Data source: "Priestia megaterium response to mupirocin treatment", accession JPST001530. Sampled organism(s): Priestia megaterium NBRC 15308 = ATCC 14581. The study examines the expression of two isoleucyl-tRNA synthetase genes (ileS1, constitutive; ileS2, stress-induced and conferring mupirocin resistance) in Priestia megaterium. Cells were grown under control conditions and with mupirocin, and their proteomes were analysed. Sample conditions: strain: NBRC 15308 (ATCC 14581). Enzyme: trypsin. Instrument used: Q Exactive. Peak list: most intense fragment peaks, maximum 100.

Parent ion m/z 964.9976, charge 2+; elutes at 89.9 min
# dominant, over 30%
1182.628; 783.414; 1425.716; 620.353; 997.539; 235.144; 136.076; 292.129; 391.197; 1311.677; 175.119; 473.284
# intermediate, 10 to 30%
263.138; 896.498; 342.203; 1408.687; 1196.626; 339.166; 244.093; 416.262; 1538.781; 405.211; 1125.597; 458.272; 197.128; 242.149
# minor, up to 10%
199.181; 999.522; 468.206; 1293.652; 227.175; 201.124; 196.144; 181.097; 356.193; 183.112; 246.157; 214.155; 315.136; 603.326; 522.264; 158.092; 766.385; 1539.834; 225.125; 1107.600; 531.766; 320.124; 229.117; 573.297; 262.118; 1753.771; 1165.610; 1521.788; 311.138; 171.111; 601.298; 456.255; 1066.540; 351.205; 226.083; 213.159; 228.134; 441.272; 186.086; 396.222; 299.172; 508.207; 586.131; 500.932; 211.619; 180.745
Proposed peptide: VYQLNEGQTLYFGGLAR
Assignment confidence: 99%
Not ruled out: none in contention
Formula: C88H133N23O26 | Monoisotopic mass: 1927.9792 Da | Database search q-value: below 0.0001 | Protein: Ribosome biogenesis GTPase YqeH (yqeH, A0A0B6ASB0) | Protein's organism: Priestia megaterium | Neutral mass: 1927.981 Da | Stretches of unproven order: V1-Y2, G14-L15
Identified fragments:
136.076  immonium Y
158.092  y1-NH3
171.111  internal GL
175.119  y1
186.086  internal GQ
214.155  internal QL-CO
226.083  internal NE-H2O
228.134  internal LN
235.144  a2
242.149  internal QL
244.093  internal NE
246.157  y2
262.118  internal FGG
263.138  b2
292.129  internal YQ
299.172  internal GGLA
311.138  internal YF
356.193  internal QLN
391.197  b3
405.211  internal YQL
416.262  y4
456.255  y5-NH3
473.284  y5
601.298  b5-NH3
603.326  y6-NH3
620.353  y6
766.385  y7-NH3
783.414  y7
896.498  y8
997.539  y9
1107.600  y10-H2O
1125.597  y10
1165.610  y11-NH3
1182.628  y11
1293.652  y12-H2O
1311.677  y12
1408.687  y13-NH3
1425.716  y13
1521.788  y14-NH3
1538.781  y14